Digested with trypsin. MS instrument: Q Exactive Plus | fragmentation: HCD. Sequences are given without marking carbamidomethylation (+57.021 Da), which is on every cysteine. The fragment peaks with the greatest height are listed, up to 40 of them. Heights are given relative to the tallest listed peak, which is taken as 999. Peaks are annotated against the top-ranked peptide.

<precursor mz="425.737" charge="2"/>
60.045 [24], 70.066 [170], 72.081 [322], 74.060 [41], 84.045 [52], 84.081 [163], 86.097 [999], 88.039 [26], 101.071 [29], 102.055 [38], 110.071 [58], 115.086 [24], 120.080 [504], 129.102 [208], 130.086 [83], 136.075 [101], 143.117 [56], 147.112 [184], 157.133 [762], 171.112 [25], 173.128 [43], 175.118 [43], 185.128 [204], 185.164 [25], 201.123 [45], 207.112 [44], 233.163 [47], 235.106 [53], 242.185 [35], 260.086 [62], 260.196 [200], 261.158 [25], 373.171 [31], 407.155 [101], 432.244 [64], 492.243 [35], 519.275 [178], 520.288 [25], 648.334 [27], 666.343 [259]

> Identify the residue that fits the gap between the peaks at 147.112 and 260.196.
The observed gap, 113.084, agrees with the residue mass of leucine or isoleucine (L/I), 113.084.

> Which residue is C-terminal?
It is lysine (K).

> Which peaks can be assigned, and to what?
m/z 147.112: y1
m/z 260.196: y2
m/z 432.244: y4
m/z 519.275: y5
m/z 666.343: y6
m/z 185.128: b2
m/z 129.102: y1-H2O
m/z 130.086: y1-NH3
m/z 242.185: y2-H2O
m/z 648.334: y6-H2O
m/z 157.133: a2
m/z 207.112: int. FS-CO
m/z 233.163: int. LF-CO
m/z 235.106: int. FS
m/z 260.086: int. SGN[Deamidated]
m/z 261.158: int. LF
m/z 373.171: int. SGN[Deamidated]L
m/z 407.155: int. FSGN[Deamidated]
m/z 60.045: Imm-S
m/z 84.081: Imm-K-NH3
m/z 86.097: Imm-L/I
m/z 120.080: Imm-F

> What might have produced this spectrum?
ALFSGN[Deamidated]LK (high)

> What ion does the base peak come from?
The ion Imm-L/I accounts for m/z 86.097: the immonium ion of leucine or isoleucine.

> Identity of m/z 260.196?
Identity of m/z 260.196: y2 - the last 2 residues (LK), charge 1+.